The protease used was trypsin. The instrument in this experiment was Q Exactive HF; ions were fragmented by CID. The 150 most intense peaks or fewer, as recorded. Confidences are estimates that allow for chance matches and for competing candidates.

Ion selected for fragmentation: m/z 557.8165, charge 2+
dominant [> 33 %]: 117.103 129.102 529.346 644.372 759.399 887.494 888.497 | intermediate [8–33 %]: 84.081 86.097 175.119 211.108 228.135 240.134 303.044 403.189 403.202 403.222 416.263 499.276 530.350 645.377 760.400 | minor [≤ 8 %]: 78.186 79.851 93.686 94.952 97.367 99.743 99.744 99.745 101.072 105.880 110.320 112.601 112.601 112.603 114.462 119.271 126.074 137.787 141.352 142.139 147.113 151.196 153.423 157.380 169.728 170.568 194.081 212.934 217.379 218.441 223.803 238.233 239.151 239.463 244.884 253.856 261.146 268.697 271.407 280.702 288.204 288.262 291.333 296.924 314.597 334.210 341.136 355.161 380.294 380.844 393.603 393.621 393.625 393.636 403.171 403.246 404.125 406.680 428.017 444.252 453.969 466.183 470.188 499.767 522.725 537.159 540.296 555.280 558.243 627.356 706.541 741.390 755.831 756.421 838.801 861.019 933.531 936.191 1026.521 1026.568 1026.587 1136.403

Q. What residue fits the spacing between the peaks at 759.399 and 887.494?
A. That is a gap of 128.095, so it matches lysine (K) (residue mass 128.095).

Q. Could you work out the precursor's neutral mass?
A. Applying (m/z − 1.00728) × 2 yields 1113.618 Da.

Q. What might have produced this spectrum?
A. VQKDDIQIR
ID confidence: 0.99

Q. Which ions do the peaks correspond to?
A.
887.494,y7
759.399,y6
529.346,y4
644.372,y5
888.497,y7 13C
175.119,y1
760.400,y6 13C
84.081,imm(K-NH3)
86.097,imm(L/I)
211.108,b2-NH3
499.276,y8-H2O++
228.135,b2
416.263,y3
530.350,y4 13C
645.377,y5 13C
288.204,y2
101.072,imm(Q)
741.390,y6-H2O
444.252,y7++
499.767,y8-NH3++

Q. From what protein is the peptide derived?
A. Nuclear factor NF-kappa-B p105 subunit (NFKB1, P19838), residues 275 to 283.